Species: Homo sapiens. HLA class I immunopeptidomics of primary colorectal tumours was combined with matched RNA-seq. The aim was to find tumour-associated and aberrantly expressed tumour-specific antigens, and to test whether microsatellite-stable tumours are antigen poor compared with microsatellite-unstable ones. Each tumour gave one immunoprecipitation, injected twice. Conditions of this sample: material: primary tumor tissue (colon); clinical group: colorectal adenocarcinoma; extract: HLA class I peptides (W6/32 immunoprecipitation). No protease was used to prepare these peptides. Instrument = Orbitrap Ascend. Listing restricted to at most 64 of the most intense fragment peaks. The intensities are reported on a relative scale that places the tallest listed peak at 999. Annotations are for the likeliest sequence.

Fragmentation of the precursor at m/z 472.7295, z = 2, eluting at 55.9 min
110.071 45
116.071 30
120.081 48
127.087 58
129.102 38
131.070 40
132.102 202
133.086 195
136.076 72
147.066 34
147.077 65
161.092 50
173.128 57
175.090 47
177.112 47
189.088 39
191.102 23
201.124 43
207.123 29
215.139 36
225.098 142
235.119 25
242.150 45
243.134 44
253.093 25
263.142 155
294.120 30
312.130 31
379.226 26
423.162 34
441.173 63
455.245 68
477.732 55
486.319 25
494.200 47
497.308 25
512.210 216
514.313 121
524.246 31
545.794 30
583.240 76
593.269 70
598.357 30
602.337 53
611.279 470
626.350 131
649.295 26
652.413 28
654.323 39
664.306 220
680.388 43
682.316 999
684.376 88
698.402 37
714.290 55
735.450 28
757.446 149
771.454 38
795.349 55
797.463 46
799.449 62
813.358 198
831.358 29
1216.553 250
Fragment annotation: [(132.102, "y1+"), (263.142, "y2+"), (225.098, "b2+"), (312.130, "b3+"), (441.173, "b4+"), (512.210, "b5+"), (611.279, "b6+"), (682.316, "b7+"), (813.358, "b8+"), (294.120, "b3-H2O+"), (423.162, "b4-H2O+"), (494.200, "b5-H2O+"), (593.269, "b6-H2O+"), (664.306, "b7-H2O+"), (795.349, "b8-H2O+"), (654.323, "a7+"), (242.150, "internal AVA"), (110.071, "imm H")]
Suggested sequence: SHSEAVAML 0.99
Mods: none | Share of listed intensity explained: 54% | Bond coverage: 7 of 8 | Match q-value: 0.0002 | Source protein: Ligand of Numb protein X 2 (LNX2, Q8N448) | Location: 531-539 | Residues whose order the peaks leave open: S1-H2